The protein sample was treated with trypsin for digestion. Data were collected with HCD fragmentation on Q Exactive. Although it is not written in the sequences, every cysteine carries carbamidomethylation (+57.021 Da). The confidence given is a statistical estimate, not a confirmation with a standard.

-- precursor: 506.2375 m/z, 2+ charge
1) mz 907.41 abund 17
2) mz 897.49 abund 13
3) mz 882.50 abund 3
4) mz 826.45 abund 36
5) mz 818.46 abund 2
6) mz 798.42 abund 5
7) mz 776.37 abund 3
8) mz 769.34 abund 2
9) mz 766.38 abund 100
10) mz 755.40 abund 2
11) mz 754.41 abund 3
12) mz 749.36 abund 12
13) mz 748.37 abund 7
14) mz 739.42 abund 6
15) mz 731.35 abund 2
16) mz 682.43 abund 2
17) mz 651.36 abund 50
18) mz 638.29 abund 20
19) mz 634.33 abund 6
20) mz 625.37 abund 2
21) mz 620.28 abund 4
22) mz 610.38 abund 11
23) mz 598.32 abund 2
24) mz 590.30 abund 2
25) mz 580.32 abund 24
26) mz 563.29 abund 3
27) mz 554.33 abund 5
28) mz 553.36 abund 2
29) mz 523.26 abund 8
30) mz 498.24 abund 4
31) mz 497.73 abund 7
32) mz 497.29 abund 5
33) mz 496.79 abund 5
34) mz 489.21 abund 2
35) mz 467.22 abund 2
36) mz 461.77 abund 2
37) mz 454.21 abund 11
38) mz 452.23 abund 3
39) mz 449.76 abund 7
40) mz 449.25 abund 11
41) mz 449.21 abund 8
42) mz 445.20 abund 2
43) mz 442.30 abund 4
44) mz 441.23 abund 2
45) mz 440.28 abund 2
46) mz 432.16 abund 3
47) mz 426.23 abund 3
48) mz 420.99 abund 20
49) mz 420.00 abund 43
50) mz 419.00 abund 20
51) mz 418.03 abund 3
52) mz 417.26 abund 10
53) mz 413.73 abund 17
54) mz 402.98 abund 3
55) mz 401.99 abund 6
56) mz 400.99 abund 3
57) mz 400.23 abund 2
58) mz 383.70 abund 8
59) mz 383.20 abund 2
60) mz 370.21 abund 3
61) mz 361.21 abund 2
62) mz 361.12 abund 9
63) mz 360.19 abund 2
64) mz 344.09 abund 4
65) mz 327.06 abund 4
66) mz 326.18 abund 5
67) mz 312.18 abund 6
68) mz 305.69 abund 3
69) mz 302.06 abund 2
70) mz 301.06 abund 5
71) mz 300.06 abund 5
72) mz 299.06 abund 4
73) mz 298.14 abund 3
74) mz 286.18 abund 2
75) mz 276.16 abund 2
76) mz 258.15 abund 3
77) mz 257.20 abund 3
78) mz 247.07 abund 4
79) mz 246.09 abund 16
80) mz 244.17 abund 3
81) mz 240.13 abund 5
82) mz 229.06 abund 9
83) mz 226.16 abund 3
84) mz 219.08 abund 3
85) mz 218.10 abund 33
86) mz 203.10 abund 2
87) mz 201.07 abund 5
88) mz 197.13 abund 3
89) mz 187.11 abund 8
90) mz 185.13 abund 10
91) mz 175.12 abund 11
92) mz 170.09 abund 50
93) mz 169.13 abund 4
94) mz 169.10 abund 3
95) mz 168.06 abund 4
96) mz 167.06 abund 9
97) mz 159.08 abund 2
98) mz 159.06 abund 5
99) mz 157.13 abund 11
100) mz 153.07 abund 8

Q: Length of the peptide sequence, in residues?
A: 8 residues.

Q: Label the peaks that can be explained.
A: 218.10 [a2] | 229.06 [b2-NH3] | 246.09 [b2] | 326.18 [y5 2+] | 344.09 [b3-NH3] | 361.12 [b3] | 383.70 [y6 2+] | 400.23 [y3-NH3] | 417.26 [y3] | 432.16 [b4] | 449.21 [y7 2+] | 497.73 [precursor-NH3 2+] | 563.29 [y4-NH3] | 580.32 [y4] | 634.33 [y5-NH3] | 651.36 [y5] | 748.37 [y6-H2O] | 749.36 [y6-NH3] | 766.38 [y6]

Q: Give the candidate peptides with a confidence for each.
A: NMDAYNRK - very high

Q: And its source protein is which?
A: HMG1/2-like protein (LOC104249369, A0A1U7YY47, Nicotiana sylvestris), residues 100 to 107; number of other genes with the same peptide: 2.

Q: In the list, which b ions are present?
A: b2, b3 and b4.